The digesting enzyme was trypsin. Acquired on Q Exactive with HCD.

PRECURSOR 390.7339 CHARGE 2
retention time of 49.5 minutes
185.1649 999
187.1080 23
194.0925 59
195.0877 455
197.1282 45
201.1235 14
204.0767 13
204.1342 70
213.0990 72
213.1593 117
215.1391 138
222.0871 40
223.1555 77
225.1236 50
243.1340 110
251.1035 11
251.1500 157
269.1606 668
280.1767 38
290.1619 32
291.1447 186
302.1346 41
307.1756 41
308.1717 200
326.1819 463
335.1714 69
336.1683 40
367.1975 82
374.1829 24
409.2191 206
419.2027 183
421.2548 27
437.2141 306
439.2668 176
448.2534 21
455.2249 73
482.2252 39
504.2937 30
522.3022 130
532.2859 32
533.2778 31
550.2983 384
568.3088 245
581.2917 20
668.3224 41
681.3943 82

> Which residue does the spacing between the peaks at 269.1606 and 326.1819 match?
Subtraction gives 57.0213, which matches the residue mass of glycine (G) (57.0215).

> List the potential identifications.
VIELGHL (99%)

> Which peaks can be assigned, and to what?
mz,ion
185.1649,a2
195.0877,int. GH
213.1593,b2
215.1391,int. IE-CO
225.1236,int. IE-H2O
243.1340,int. IE
251.1500,y2-H2O
269.1606,y2
308.1717,y3-H2O
326.1819,y3
421.2548,y4-H2O
437.2141,int. ELGH
439.2668,y4
550.2983,y5-H2O
568.3088,y5
681.3943,y6